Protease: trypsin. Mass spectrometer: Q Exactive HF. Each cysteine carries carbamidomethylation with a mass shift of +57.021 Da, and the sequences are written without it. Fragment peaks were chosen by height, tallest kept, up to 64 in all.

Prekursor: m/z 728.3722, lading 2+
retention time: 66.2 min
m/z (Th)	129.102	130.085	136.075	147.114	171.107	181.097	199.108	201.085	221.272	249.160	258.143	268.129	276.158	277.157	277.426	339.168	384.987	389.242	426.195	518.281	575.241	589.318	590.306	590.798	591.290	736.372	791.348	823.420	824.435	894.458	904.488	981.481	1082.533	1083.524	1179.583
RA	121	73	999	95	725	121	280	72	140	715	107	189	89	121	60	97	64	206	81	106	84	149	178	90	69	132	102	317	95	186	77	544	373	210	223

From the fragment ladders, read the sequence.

The precursor at m/z 728.3722, charge 2+, has a neutral mass of 1454.730 Da.

y series, C-terminal residue first, counted from water plus a proton (19.018):
y1 147.114: +128.096 = K
y2 276.158: +129.044 = E
y3 389.242: +113.084 = L/I
y4 518.281: +129.039 = E
y5 589.318: +71.037 = A
y7 823.420: +234.102 = a gap, perhaps A + Y, or F + S, or H + P
y8 894.458: +71.038 = A
y9 981.481: +87.023 = S
y10 1082.533: +101.052 = T
y11 1179.583: +97.050 = P
The whole peptide (MH+) lies 276.15 above the last y ion, matching a gap, perhaps L/I + Y

These singly charged ions give only part of the sequence: {276.15}PTSA{234.102}AELEK. I and L are not distinguished.

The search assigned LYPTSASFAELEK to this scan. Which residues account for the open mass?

276.15: LY, 276.147 by calculation
234.102: SF, 234.100 by calculation
The whole peptide comes to 1454.729 Da, against 1454.730 measured.

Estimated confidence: 99%
Assigned peaks: 129.10 y1-18, 130.09 y1-17, 136.08 immonium Y, 147.11 y1, 181.10 internal-PT-18, 199.11 internal-PT, 201.09 internal-AE, 249.16 a2, 258.14 y2-18, 276.16 y2, 277.16 b2, 389.24 y3, 518.28 y4, 589.32 y5, 590.31 y11(2+), 823.42 y7, 894.46 y8, 981.48 y9, 1082.53 y10, 1179.58 y11